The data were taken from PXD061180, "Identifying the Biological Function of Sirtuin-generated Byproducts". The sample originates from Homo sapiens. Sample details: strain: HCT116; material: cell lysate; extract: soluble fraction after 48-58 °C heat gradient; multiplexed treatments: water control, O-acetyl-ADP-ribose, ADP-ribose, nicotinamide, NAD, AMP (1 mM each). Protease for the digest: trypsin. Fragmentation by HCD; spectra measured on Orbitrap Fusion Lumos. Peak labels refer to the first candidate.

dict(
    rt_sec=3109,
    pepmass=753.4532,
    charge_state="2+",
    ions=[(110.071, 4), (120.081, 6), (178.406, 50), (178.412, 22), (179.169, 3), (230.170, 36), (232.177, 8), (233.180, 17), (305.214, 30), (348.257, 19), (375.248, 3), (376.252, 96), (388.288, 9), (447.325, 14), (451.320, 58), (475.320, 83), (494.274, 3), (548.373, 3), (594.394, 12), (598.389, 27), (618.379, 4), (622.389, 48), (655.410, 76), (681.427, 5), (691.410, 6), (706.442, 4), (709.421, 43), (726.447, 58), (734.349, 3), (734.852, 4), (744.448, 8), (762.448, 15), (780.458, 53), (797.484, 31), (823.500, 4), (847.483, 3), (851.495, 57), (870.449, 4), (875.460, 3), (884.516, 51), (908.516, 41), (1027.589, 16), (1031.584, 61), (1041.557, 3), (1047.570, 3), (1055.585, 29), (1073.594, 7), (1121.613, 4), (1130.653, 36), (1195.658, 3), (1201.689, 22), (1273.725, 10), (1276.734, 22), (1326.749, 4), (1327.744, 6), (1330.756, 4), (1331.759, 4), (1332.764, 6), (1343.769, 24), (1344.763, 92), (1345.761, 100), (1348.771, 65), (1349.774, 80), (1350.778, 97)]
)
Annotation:
m/z 451.320: y1
m/z 598.389: y2
m/z 655.410: y3
m/z 726.447: y4
m/z 797.484: y5
m/z 884.516: y6
m/z 1031.584: y7
m/z 1130.653: y8
m/z 376.252: b1
m/z 475.320: b2
m/z 622.389: b3
m/z 709.421: b4
m/z 780.458: b5
m/z 851.495: b6
m/z 908.516: b7
m/z 1055.585: b8
m/z 691.410: b4-H2O
m/z 762.448: b5-H2O
m/z 348.257: a1
m/z 447.325: a2
m/z 594.394: a3
m/z 681.427: a4
m/z 823.500: a6
m/z 1027.589: a8
m/z 744.448: parent-H2O^2
m/z 120.081: immonium F
m/z 305.214: tag ion
ID: (tmtpro)-AVFSAAGFK(tmtpro) (prob. 0.99)
Error: +1.3 ppm | Explained intensity: 57% | Backbone bonds with an ion: 8 of 8 | Protein: Aspartate aminotransferase, cytoplasmic (GOT1, P17174) | Protein positions: 146-154 | Species: Homo sapiens | Specificity: one end was not made by the enzyme | Order not shown by the fragments: none